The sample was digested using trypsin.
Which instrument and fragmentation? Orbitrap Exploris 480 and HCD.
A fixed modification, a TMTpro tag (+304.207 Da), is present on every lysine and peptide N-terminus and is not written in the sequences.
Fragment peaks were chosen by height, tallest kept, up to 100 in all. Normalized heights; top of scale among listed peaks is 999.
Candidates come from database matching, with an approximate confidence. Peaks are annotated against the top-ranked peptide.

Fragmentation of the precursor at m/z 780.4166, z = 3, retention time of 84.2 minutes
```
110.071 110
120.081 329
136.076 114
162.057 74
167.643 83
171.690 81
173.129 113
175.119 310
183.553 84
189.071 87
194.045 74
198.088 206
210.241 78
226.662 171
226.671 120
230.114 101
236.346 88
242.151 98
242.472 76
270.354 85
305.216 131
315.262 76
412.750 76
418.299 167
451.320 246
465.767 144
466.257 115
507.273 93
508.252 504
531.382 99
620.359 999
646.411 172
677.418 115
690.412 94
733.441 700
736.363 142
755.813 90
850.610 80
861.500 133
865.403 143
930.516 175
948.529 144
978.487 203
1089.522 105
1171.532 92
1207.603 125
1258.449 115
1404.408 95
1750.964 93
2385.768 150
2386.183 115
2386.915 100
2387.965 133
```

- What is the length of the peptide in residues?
  It contains 18 residues.

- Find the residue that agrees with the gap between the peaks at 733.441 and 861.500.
  The observed gap, 128.059, agrees with the residue mass of glutamine (Q), 128.059.

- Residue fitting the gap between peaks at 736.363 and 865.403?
  A gap of 129.040 fits glutamate (E), residue mass 129.043.

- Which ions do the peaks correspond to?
  175.119 [y1 +R]; 508.252 [y4 +GFE]; 736.363 [y6 +LD]; 865.403 [y7 +E]; 978.487 [y8 +L]; 1207.603 [y10 +TQ]; 507.273 [b2 +DS]; 620.359 [b3 +L]; 733.441 [b4 +I]; 861.500 [b5 +Q]; 948.529 [b6 +S]; 1089.522 [y9-NH3]; 930.516 [b6-H2O]; 230.114 [int TQ]; 242.151 [int IQ]; 120.081 [F immonium]; 305.216 [tag ion]

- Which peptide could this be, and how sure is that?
  DSLIQSLATQLELDGFER 99%

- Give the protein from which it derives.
  DNA repair protein RAD50 (RAD50, Q92878), residues 368 to 385.

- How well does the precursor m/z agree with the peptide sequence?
  A theoretical m/z of 780.4186 puts the error at -2.6 ppm.